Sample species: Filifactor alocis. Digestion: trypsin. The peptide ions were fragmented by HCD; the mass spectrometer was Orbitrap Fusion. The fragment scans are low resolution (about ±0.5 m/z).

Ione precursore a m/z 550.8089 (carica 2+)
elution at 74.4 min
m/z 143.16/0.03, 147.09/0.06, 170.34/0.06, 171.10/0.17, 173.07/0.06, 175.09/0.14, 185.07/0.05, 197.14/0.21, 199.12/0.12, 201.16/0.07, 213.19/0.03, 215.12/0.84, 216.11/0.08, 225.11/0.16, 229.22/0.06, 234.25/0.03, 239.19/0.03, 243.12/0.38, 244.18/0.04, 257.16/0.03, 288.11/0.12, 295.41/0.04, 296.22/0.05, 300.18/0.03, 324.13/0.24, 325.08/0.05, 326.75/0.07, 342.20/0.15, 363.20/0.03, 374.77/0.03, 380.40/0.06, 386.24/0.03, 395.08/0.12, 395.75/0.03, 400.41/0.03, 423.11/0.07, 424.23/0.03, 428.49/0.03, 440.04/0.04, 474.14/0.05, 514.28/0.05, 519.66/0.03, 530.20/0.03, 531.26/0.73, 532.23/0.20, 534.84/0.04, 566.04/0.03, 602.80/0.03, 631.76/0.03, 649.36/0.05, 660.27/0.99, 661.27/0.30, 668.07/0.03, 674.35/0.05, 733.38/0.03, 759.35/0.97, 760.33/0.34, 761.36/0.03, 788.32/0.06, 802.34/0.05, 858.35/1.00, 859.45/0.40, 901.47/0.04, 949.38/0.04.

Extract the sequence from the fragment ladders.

A precursor at m/z 550.8089 with charge 2+ means a neutral mass of 1099.603 Da.

Reading the y ions from the C-terminus, with water plus a proton (19.018) as the start:
y1 175.09: +156.07 = R
y2 288.11: +113.02 = L/I
y3 474.14: +186.03 = W
y4 531.26: +57.12 = G
y5 660.27: +129.01 = E
y6 759.35: +99.08 = V
y7 858.35: +99.00 = V
Spacing between the final y ion and MH+: 242.26 = a gap (could be E + L/I, or K/Q + N, in either order)

We read the b series from the N-terminus, starting from a proton (1.007):
b2 243.12: +242.11 = a gap (could be E + L/I, or K/Q + N, in either order)
b3 342.20: +99.08 = V

So far the sequence reads [242.11]VVEGWLR, with masses in place of the unread parts. L is written for L/I.

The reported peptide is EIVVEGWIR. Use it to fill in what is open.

The gap of 242.11 is EI, calculated 242.127.
Whole peptide: calculated 1099.603 Da, measured 1099.603.

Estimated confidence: 99%
What each peak is:
y1: 175.09
y2: 288.11
y3: 474.14
y4: 531.26
y5: 660.27
y6: 759.35
y7: 858.35
b2: 243.12
b3: 342.20
y4-NH3: 514.28
b2-H2O: 225.11
b3-H2O: 324.13
b4-H2O: 423.11
a2: 215.12
y4 isotope: 532.23
y5 isotope: 661.27
y6 isotope: 760.33
y7 isotope: 859.45